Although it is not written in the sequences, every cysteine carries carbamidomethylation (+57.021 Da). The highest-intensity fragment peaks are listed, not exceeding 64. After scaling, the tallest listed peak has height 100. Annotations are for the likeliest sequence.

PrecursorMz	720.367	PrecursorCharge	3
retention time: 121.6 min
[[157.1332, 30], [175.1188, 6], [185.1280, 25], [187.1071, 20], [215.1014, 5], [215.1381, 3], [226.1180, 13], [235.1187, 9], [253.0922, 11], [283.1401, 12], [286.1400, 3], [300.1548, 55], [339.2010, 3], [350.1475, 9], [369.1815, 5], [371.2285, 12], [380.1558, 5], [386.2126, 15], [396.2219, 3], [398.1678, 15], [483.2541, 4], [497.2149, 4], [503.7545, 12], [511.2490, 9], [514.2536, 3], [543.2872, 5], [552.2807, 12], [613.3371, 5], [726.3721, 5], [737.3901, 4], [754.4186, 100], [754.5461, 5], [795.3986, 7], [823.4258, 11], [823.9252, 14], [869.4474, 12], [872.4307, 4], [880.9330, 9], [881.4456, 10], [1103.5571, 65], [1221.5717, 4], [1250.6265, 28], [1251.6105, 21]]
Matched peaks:
* 157.1332 = a2
* 175.1188 = y1
* 185.1280 = b2
* 187.1071 = int(DV-CO)
* 215.1014 = int(DV)
* 215.1381 = int(TL)
* 226.1180 = int(PQ)
* 235.1187 = int(PH)
* 253.0922 = int(HD)
* 283.1401 = int(GPQ)
* 286.1400 = int(ADV)
* 300.1548 = b3
* 339.2010 = int(PQI)
* 350.1475 = int(PHD)
* 386.2126 = y3
* 396.2219 = int(GPQI)
* 398.1678 = int(DGPQ)
* 497.2149 = int(FPHD)
* 503.7545 = y9(2+)
* 514.2536 = b5
* 552.2807 = y10(2+)
* 737.3901 = y7-NH3
* 754.4186 = y7
* 823.4258 = y15(2+)
* 823.9252 = y15(2+) M+1
* 869.4474 = y8
* 872.4307 = y16-NH3(2+)
* 880.9330 = y16(2+)
* 1103.5571 = y10
* 1250.6265 = y11
Candidate sequences:
1) LADVDGPQIFPHDPGTLPNR, probability 99%
Bond coverage: 11 of 19; Species: Pseudomonas aeruginosa; Neutral mass: 2158.079 Da; Order taken from the database: L1-A2, G6-I9, P14-L17, P18-N19

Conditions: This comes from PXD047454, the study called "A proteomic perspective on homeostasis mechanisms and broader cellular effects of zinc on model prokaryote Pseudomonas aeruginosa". Sample from Pseudomonas aeruginosa PAO1. Sample details: material: cells; medium: M9 minimal medium; time: 16 h (mid-log phase). Proteins were subjected to digestion with trypsin. Mass spectrometer used: Q Exactive.